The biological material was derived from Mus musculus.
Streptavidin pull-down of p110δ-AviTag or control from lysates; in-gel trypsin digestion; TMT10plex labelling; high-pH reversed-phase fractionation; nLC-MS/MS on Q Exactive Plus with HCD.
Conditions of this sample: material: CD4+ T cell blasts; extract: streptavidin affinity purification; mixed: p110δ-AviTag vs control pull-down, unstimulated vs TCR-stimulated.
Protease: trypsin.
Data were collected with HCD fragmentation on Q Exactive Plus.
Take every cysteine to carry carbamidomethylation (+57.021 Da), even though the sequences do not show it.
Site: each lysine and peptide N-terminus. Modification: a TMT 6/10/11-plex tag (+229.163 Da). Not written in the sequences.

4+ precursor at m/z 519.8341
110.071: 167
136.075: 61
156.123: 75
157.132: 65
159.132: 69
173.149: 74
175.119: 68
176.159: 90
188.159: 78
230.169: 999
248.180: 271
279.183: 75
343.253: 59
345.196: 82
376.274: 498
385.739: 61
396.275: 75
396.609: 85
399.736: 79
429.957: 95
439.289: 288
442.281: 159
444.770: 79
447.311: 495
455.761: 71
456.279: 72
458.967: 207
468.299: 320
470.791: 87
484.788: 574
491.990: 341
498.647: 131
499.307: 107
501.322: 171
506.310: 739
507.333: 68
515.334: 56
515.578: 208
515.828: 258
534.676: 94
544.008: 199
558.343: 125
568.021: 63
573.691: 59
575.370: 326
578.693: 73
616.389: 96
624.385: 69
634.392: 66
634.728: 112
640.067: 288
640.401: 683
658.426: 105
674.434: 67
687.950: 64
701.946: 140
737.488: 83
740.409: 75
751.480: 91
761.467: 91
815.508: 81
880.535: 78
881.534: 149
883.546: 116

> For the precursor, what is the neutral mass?
Using (m/z − 1.00728) × 4, the mass is 2075.307 Da.

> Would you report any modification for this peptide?
Modifications to report: none.

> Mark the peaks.
376.274: y1
447.311: y2
575.370: y3
674.434: y4
761.467: y5
578.693: y9^3+
343.253: b1
396.275: b4^3+
658.426: b5^2+
439.289: b5^3+
701.946: b6^2+
468.299: b6^3+
751.480: b7^2+
501.322: b7^3+
815.508: b8^2+
544.008: b8^3+
558.343: y3-NH3
515.334: precursor-H2O^4+
515.578: precursor-NH3^4+
230.169: tag ion
396.609: b4^3+ M+1
515.828: precursor-NH3^4+ M+1

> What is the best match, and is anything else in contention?
IKKEESVQAK - firm

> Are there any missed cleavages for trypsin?
2 in total, after K2 and K3.